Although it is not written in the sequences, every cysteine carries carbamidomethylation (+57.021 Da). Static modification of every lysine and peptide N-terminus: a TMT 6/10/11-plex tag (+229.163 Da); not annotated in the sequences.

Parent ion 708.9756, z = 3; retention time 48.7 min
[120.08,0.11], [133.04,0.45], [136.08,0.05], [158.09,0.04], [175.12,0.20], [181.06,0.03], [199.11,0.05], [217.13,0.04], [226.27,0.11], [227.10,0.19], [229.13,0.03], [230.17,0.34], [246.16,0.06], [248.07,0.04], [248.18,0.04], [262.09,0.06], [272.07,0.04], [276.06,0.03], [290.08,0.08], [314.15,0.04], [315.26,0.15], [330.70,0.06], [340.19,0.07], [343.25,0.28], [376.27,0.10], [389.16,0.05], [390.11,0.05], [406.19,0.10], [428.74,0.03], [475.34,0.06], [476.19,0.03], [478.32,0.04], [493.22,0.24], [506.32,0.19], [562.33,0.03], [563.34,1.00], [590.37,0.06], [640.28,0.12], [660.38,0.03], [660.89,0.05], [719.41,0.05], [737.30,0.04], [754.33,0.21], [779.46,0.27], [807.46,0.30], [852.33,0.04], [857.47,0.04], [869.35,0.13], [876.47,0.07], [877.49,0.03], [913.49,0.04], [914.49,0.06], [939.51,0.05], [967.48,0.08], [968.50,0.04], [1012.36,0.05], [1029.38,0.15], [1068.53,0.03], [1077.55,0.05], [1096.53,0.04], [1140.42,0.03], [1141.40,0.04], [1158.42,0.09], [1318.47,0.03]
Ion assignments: 563.34 (b3); 133.04 (Imm-C(cam)); 230.17 (whole tag); 807.46 (b5); 343.25 (b1); 779.46 (a5); 493.22 (y4); 754.33 (y6); 175.12 (y1); 506.32 (b2); 1029.38 (y8); 315.26 (a1); 869.35 (y7); 640.28 (y5); 120.08 (Imm-F); 406.19 (y3); 1158.42 (y9); 967.48 (b6); 290.08 (int. CE); 246.16 (y2); 262.09 (int. CE-CO); 1012.36 (y8-NH3); 136.08 (Imm-Y); 390.11 (int. CDN); 389.16 (y3-NH3); 1141.40 (y9-NH3); 1096.53 (b7); 158.09 (y1-NH3); 737.30 (y6-NH3); 852.33 (y7-NH3); 272.07 (int. CE-H2O); 248.07 (int. SC); 478.32 (a2); 1140.42 (y9-H2O); 476.19 (y4-NH3); 1318.47 (y10); 229.13 (y2-NH3); 660.38 (b4); 276.06 (int. CD); 1068.53 (a7)
Rank 1: IYGPFCECDNFSCAR
Est. probability: 99%
Formula: C88[13C]4H134N23[15N]O28S3
Calculated monoisotopic mass: 2123.9066 Da
Matched intensity: 79%
Bond coverage: 14 of 14
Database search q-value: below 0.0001
Source protein: Integrin beta-5 (ITGB5, P18084)
Residues: 543-557
Taxon: Homo sapiens
Neutral mass: 2123.905 Da

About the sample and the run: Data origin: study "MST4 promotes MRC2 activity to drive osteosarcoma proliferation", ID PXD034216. Organism: Homo sapiens. Conditions of this sample: strain: SaOS-2; material: osteosarcoma cells; tmt mix: MST4 overexpression and empty vector control, three replicates each. Protein cleavage by trypsin. Run on Orbitrap Fusion, fragmented with HCD.